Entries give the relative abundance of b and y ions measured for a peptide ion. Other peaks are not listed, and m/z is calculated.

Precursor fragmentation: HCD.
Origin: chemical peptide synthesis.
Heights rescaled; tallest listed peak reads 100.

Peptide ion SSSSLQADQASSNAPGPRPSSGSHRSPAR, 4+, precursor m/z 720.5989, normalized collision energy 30
172.108	1	y3++
175.071	5	b2
175.119	3	y1
262.103	1	b3
349.135	5	b4
430.241	1	y4
462.219	6	b5
515.938	5	y15+++
539.617	2	y16+++
569.789	1	y11++
577.631	2	y17+++
590.278	7	b6
606.642	9	y18+++
635.653	33	y19+++
659.332	38	y20+++
661.315	5	b7
702.018	47	y21+++
740.360	72	y22+++
764.039	100	y23+++
806.725	65	y24+++
844.420	11	y25+++
873.431	7	y26+++
902.426	5	b28+++
902.441	5	y27+++
952.975	3	y19++
963.451	3	b20++
988.494	2	y20++

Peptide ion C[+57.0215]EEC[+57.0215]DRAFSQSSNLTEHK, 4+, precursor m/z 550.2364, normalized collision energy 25
147.113	10	y1
284.172	13	y2
290.081	38	b2
314.177	18	y5++
371.198	10	y6++
413.214	8	y3
414.714	26	y7++
458.230	18	y8++
514.262	89	y4
534.697	21	b8++
565.775	17	y10++
578.213	40	b9++
593.941	29	y15+++
627.346	44	y5
636.955	100	y16+++
642.243	36	b10++
679.969	27	y17+++
684.611	8	b17+++
685.759	29	b11++
741.389	62	y6
786.296	9	b13++
828.421	27	y7
915.453	22	y8
1068.387	10	b8

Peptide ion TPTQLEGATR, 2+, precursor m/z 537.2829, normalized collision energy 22
175.119	7	y1
199.108	30	b2
276.167	5	y2
300.155	9	b3
347.204	4	y3
387.709	2	y7++
404.225	29	y4
428.214	22	b4
438.233	75	y8++
486.759	100	y9++
533.268	55	y5
541.298	25	b5
646.352	57	y6
670.341	15	b6
727.362	1	b7
774.410	26	y7
798.399	2	b8
875.458	40	y8
899.447	2	b9
972.511	1	y9

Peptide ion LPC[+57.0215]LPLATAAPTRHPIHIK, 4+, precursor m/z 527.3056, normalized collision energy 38
147.113	36	y1
211.144	34	b2
260.197	35	y2
304.200	9	y5++
366.889	4	y9+++
371.175	100	b3
397.256	46	y3
484.259	74	b4
501.304	3	y8++
510.340	4	y4
549.830	71	y9++
581.312	43	b5
585.349	35	y10++
607.393	18	y5
620.867	48	y11++
671.391	52	y12++
694.396	34	b6
706.910	31	y13++
744.452	6	y6
763.452	6	y14++
765.433	15	b7
811.978	15	y15++
1098.653	12	y9

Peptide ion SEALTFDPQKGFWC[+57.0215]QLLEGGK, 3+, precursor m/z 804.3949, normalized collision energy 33
147.113	15	y1
204.134	7	y2
217.082	96	b2
261.156	39	y3
288.119	100	b3
390.198	31	y4
401.203	6	b4
502.251	5	b5
503.282	24	y5
616.366	12	y6
711.864	10	y12++
824.419	70	y14++
881.933	15	y15++
904.456	25	y8
955.467	12	y16++
1005.991	24	y17++
1062.533	9	y18++
1090.535	16	y9
1098.051	15	y19++
1237.603	7	y10
1294.625	29	y11
1422.720	10	y12

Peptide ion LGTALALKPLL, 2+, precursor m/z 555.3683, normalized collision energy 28
132.102	12	y1
171.113	12	b2
245.186	4	y2
272.160	28	b3
342.239	64	y3
343.198	36	b4
384.273	9	y7++
419.792	2	y8++
433.279	4	b9++
456.282	19	b5
470.334	44	y4
489.821	19	b10++
498.826	1	y10++
527.319	21	b6
583.418	50	y5
640.403	10	b7
654.455	100	y6
767.539	70	y7
838.576	25	y8
865.551	4	b9
939.624	6	y9
978.635	11	b10
996.645	14	y10

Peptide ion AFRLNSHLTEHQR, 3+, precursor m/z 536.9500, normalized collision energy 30
175.119	21	y1
303.178	10	y2
335.667	8	y5++
375.214	4	b3
392.209	16	y6++
413.720	66	b7++
440.236	18	y3
460.738	4	y7++
470.262	23	b8++
520.785	7	b9++
569.279	22	y4
585.307	8	b10++
602.341	4	b5
617.818	5	y10++
653.836	4	b11++
670.327	100	y5
689.373	27	b6
783.411	51	y6
826.432	26	b7